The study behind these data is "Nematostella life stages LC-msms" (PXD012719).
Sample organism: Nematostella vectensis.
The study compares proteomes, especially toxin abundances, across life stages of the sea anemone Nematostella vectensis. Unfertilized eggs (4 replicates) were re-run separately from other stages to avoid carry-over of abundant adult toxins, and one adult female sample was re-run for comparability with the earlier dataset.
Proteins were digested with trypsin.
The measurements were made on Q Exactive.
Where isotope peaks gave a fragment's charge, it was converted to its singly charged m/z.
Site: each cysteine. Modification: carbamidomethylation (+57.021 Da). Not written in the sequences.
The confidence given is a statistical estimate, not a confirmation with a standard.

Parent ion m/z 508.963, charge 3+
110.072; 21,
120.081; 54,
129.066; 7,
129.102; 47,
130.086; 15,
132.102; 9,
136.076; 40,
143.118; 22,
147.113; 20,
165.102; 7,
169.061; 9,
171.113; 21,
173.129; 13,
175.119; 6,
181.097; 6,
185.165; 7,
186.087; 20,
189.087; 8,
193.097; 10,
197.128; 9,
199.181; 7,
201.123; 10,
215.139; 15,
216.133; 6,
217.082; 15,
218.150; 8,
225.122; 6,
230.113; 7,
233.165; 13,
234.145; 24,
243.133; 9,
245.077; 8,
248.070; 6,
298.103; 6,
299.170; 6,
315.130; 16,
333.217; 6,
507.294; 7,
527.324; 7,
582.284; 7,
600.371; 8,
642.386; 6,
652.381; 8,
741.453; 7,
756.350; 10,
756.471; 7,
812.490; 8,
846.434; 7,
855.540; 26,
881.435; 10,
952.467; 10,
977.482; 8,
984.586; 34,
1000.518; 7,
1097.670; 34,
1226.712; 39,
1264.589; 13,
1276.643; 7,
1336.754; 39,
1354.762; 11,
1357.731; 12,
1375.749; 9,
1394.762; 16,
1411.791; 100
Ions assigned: y1 at 147.113, y2 at 234.145, y3 at 333.217, y6 at 600.371, y7 at 756.471, y8 at 855.540, y9 at 984.586, y10 at 1097.670, y11 at 1226.712, y12 at 1354.762, y13 at 1411.791, b2 at 171.113, b3 at 299.170, y1-H2O at 129.102, y1-NH3 at 130.086, y2-H2O at 216.133, y4-NH3(2+) at 215.139, y12-H2O at 1336.754, y13-NH3 at 1394.762, a2 at 143.118, int. GQ at 186.087, int. EI-H2O at 225.122, int. EI at 243.133, int. GQE at 315.130
Shortlist: {"IGQEIEVRPGIVSK": "very high, 99%"}
Modified residues: none; Elemental formula: C67H117N19O21; Matched intensity: 56%; Source protein: protein-synthesizing GTPase (NEMVEDRAFT_v1g187927, A7SBR9); Organism: Nematostella vectensis; Observed mass: 1523.867 Da; Residues whose order the peaks leave open: P9-I11